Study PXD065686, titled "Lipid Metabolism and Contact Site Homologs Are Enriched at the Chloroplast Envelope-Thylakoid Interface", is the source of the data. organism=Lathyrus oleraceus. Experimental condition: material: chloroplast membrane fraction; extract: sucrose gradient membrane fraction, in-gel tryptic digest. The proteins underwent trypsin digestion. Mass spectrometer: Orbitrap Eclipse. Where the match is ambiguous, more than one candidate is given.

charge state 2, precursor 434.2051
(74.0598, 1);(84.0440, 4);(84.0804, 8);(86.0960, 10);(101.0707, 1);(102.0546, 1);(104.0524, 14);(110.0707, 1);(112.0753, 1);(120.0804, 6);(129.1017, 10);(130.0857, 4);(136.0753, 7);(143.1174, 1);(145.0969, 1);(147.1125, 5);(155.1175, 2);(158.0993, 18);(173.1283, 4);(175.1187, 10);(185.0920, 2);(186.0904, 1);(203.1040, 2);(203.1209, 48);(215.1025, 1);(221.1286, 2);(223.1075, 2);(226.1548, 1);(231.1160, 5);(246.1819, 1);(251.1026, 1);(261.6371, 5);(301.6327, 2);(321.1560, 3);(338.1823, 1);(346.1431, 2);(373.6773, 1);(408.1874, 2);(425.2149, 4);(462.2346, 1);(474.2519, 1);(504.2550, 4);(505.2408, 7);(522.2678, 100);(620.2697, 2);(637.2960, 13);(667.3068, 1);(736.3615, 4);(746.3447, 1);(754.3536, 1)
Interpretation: MVDPSYR
ID confidence: 0.99
Mods: none
Chemical formula: C37H58N10O12S
Calculated monoisotopic mass: 866.3956 Da
Matched intensity: 71%
Bonds covered: 6 of 6
Explained peaks:
y1	175.1187
y2	338.1823
y3	425.2149
y4	522.2678
y4++	261.6371
y5	637.2960
y6	736.3615
b2	231.1160
b3	346.1431
y2-NH3	321.1560
y3-NH3	408.1874
y4-H2O	504.2550
y4-NH3	505.2408
y5-NH3	620.2697
a2	203.1209
PS internal	185.0920
VD internal	215.1025
SY-CO internal	223.1075
SY internal	251.1026
immonium M	104.0524
immonium Y	136.0753